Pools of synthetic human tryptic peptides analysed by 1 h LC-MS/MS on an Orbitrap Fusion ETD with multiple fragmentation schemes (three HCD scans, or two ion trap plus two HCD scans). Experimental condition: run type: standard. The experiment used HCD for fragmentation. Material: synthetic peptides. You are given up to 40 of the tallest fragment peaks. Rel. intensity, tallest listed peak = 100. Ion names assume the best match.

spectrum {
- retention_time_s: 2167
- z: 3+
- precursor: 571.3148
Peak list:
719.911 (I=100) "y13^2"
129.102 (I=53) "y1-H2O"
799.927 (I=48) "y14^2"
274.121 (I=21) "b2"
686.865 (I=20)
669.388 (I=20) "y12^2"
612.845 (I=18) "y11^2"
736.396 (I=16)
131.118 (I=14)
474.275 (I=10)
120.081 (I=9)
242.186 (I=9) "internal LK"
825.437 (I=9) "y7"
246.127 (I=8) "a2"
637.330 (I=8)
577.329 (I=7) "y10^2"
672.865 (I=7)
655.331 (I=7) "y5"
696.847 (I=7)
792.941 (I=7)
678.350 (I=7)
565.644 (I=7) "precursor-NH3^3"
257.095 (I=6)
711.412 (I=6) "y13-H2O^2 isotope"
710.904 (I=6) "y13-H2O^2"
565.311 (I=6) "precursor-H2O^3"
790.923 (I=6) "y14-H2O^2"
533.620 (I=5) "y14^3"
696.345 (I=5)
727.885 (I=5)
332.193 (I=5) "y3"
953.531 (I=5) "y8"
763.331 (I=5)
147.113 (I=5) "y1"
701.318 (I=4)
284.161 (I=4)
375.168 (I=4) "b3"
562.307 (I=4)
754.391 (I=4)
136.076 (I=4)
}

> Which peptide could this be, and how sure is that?
- LC[Carbamidomethyl]TLASLKAVWHGQK, firm, 99%